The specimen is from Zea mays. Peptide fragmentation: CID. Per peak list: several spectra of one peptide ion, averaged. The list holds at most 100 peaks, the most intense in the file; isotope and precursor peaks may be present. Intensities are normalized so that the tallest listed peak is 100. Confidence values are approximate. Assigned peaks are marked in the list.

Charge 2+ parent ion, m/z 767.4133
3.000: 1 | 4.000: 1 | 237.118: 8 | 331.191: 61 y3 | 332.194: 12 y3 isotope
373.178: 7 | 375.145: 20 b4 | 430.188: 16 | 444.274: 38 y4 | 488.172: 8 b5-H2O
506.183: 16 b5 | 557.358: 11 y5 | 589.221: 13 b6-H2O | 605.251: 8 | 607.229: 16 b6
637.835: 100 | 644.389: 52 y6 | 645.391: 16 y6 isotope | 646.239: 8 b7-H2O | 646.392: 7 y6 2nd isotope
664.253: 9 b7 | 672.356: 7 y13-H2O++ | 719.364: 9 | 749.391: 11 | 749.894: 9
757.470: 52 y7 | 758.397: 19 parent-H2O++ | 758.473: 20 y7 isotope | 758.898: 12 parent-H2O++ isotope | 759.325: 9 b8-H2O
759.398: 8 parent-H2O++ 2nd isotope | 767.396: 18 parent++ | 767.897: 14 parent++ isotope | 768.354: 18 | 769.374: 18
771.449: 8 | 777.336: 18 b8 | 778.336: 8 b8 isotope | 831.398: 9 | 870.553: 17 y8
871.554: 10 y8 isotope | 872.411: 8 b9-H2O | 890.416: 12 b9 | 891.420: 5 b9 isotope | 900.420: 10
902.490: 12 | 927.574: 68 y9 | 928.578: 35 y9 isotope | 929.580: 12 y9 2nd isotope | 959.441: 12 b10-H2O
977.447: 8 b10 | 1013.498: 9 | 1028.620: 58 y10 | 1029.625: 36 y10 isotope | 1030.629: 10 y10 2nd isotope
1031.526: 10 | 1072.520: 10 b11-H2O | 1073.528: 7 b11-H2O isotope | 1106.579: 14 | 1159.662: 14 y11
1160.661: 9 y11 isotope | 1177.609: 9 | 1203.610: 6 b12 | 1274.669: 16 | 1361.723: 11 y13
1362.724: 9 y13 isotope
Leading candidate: ATSDMTGLLSILPSK
ID confidence: 99%
Monoisotopic mass: 1532.8120 Da
Bonds covered: 10 of 14
Order not shown by the fragments: A1-T2, S3-D4, P13-K15